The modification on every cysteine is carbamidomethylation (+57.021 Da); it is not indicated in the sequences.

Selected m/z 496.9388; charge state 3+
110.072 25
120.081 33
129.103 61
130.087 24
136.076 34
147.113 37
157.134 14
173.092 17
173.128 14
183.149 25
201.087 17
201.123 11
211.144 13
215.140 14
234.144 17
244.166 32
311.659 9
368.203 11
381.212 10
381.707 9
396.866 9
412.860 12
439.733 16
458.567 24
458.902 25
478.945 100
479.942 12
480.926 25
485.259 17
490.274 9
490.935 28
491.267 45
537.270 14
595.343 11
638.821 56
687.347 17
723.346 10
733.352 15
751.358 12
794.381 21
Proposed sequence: QKLHCLNTLFSK, probable, 90%
Modified residues: only the fixed ones
Cleavages seen: 4 of 11
Source protein: ATP-dependent RNA helicase DHH1 (DHH1, P39517)
Residues: 269-280
Organism: Saccharomyces cerevisiae
Order not fixed by the main ion series: Q1-N7, T8-L9
Fragment matches:
* 129.103 = y1-H2O
* 491.267 = prec-NH3³⁺
* 147.113 = y1
* 120.081 = imm. F
* 490.935 = prec-H2O³⁺
* 110.072 = imm. H
* 130.087 = y1-NH3
* 234.144 = y2
* 595.343 = y5
* 381.212 = y3
* 381.707 = b6-H2O²⁺
* 490.274 = b4-NH3

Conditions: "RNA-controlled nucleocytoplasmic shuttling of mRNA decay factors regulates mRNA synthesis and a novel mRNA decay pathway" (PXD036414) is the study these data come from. Sample: Saccharomyces cerevisiae. Conditions of this sample: treatment: anti-FLAG pull-down (bait Xrn1-FLAG); extract: SDS-PAGE in-gel tryptic digest. The proteins had been digested by trypsin. Precursors were fragmented using HCD; instrument: Q Exactive.